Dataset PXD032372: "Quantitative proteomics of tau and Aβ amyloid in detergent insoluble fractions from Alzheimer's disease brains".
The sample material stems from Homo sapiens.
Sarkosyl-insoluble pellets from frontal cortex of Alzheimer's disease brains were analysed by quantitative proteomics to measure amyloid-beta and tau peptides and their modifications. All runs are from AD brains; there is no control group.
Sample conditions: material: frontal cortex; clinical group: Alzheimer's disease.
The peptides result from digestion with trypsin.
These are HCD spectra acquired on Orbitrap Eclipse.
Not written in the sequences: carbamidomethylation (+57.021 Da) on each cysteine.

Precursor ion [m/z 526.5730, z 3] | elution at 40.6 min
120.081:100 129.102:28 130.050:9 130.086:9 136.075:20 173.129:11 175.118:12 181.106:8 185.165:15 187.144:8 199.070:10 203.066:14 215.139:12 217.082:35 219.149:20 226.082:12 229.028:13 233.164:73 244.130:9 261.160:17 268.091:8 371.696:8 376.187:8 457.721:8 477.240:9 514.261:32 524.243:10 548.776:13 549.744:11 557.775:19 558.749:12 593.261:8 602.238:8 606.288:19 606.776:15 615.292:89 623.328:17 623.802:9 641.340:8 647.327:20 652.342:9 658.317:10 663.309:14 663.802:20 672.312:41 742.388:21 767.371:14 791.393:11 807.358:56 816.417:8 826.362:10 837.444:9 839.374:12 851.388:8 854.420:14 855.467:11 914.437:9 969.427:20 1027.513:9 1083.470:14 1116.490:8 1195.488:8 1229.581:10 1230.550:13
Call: LFDKHTLGDSDNES
Probability: 0.99
Monoisotopic mass: 1576.7005 Da; Precursor error: -2.1 ppm; Matched intensity: 56%; Cleavages seen: 9 of 13; From protein: Ferritin heavy chain (FTH1, P02794); Protein's organism: Homo sapiens; Peptide ends: one end was not made by the enzyme; Order not shown by the fragments: L1-F2, K4-H5, G8-D9, E13-S14
Identified fragments: 120.081 -> F immonium, 187.144 -> int. TL-CO, 203.066 -> int. DS, 215.139 -> int. TL, 217.082 -> y(2)-H2O, 233.164 -> a(2), 244.130 -> b(4)-NH3²⁺, 261.160 -> b(2), 371.696 -> b(6)²⁺, 376.187 -> b(3), 514.261 -> b(9)²⁺, 548.776 -> b(10)-H2O²⁺, 557.775 -> b(10)²⁺, 593.261 -> y(11)-NH3²⁺, 606.288 -> b(11)-H2O²⁺, 606.776 -> b(11)-NH3²⁺, 615.292 -> b(11)²⁺, 623.328 -> b(5)-H2O, 641.340 -> b(5), 663.309 -> b(12)-H2O²⁺, 663.802 -> b(12)-NH3²⁺, 672.312 -> b(12)²⁺, 742.388 -> b(6), 855.467 -> b(7), 1027.513 -> b(9), 1229.581 -> b(11)